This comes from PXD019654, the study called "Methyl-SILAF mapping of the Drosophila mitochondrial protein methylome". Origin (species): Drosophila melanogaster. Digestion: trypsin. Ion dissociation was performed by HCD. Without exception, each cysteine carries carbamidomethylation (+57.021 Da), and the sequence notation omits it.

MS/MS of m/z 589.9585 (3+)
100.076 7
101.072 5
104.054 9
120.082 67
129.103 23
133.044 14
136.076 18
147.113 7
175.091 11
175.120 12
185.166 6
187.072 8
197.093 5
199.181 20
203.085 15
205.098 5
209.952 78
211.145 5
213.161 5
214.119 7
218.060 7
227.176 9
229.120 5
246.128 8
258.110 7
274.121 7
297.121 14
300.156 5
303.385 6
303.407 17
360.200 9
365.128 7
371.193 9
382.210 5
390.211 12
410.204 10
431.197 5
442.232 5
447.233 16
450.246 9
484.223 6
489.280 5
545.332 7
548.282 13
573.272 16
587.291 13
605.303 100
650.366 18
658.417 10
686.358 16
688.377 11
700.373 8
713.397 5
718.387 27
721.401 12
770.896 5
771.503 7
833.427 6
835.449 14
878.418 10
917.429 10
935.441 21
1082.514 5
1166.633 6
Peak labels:
ion	m/z
y1 +R	175.120
y3 +GQ	360.200
y4 +S	447.233
y5 +T	548.282
y6 +G	605.303
y7 +I	718.387
y8 +C	878.418
y9 +G	935.441
y10 +F	1082.514
b2 +MA	203.085
b4 +LD	431.197
b6 +AA	573.272
b7 +L	686.358
b8 +F	833.427
y6-H2O	587.291
y7-H2O	700.373
y9-H2O	917.429
b5-H2O	484.223
a2	175.091
internal DA	187.072
internal FG	205.098
internal GC	218.060
internal LD	229.120
internal CI-CO	246.128
internal DAA	258.110
internal CI	274.121
internal ALD	300.156
internal FGC	365.128
internal ALDA	371.193
imm. Q	101.072
imm. M	104.054
imm. F	120.082
imm. C(cam)	133.044
Plausible peptides:
* MALDAALFGCIGTSGQR [99%]
Mods: only the fixed ones
Molecular formula: C74H122N22O24S2
Intensity explained: 57%
Bond coverage: 12 of 16
Protein's organism: Drosophila melanogaster
Precursor neutral mass: 1766.854 Da
Order not fixed by the main ion series: M1-A2, L3-D4, G15-Q16